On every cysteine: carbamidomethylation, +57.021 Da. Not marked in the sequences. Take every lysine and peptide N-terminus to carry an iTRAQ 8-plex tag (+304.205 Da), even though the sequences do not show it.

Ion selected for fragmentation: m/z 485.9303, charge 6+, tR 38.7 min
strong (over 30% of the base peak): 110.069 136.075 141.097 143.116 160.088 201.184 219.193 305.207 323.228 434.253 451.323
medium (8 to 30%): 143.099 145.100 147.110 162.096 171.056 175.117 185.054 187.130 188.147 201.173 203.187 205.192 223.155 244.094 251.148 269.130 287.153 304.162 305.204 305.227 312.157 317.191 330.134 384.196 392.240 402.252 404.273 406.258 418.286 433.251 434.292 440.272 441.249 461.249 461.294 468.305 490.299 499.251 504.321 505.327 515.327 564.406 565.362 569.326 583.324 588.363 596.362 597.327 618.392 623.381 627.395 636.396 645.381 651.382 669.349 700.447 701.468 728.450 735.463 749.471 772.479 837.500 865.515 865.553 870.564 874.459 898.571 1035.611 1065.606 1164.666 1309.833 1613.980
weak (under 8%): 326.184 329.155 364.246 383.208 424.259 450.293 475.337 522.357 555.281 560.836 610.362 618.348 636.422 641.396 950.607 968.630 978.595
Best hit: EYDDNGEGITIFRPLHLANK
Confidence in the match: probable, 90%
Formula: C116[13C]14H204N34[15N]2O39
Theoretical neutral mass: 2909.5497 Da
Bond coverage: 7 of 19
Protein match: Protein disulfide-isomerase A3 (Pdia3, P27773)
Neutral mass: 2909.538 Da
Fragment assignments: 451.323 -> y(1), 565.362 -> y(2), 636.396 -> y(3), 749.471 -> y(4), 1613.980 -> y(11), 434.253 -> b(1), 597.327 -> b(2), 434.292 -> y(1)-NH3, 618.392 -> y(8)-NH3²⁺, 406.258 -> a(1), 569.326 -> a(2), 244.094 -> internal GEG, 110.069 -> Imm-H, 136.075 -> Imm-Y

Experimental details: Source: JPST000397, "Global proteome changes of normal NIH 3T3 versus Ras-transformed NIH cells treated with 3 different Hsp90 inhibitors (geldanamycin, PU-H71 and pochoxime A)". The sample was taken from Mus musculus. Conditions of this sample: material: cultured fibroblast cells; time: 24 h treatment; medium: DMEM with 10% fetal bovine serum; mixed in run: normal NIH-3T3 and Ras-transformed NIH-3T3 cells treated with vehicle (DMSO), geldanamycin, PU-H71 or pochoxime A. Digested with trypsin. Mass spectrometer used: TripleTOF 5600.